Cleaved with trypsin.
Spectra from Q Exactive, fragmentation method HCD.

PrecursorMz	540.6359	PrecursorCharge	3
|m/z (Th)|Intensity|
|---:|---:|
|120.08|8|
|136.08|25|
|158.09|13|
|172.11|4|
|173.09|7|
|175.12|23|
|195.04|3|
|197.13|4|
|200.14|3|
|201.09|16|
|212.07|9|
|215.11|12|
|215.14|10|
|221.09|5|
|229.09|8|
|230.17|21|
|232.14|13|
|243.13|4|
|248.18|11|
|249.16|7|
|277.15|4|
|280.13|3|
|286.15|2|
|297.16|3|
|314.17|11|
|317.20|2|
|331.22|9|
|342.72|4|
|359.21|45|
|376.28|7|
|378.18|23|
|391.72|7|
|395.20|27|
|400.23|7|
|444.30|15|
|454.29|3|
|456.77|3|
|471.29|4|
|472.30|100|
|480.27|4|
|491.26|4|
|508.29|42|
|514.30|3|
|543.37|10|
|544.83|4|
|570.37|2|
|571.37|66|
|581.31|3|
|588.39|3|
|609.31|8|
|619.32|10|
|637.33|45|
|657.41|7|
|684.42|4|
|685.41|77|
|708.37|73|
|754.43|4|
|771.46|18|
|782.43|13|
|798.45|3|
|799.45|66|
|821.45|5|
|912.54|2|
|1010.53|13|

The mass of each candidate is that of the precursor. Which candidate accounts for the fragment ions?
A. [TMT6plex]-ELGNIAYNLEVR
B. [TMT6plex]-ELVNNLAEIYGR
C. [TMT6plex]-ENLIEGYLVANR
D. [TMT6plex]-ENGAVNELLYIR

B
Match counts for b and y ions: 3 for A, 13 for B, 2 for C and 2 for D.

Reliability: near certain, 99%
Explained peaks: 136.08 (imm(Y)), 158.09 (y1-NH3), 173.09 (int(AE-CO)), 175.12 (y1), 201.09 (int(AE)), 215.11 (y2-NH3), 215.14 (int(EI-CO)), 221.09 (int(YG)), 229.09 (int(NN)), 230.17 (tag ion), 232.14 (y2), 243.13 (int(EI)), 249.16 (int(IY-CO)), 277.15 (int(IY)), 314.17 (int(LAE)), 331.22 (a1), 359.21 (b1), 378.18 (y3-NH3), 395.20 (y3), 444.30 (a2), 454.29 (b2-H2O), 472.30 (b2), 491.26 (y4-NH3), 508.29 (y4), 543.37 (a3), 571.37 (b3), 619.32 (y5-H2O), 637.33 (y5), 657.41 (a4), 685.41 (b4), 708.37 (y6), 771.46 (a5), 782.43 (b5-NH3), 799.45 (b5), 821.45 (y7), 912.54 (b6)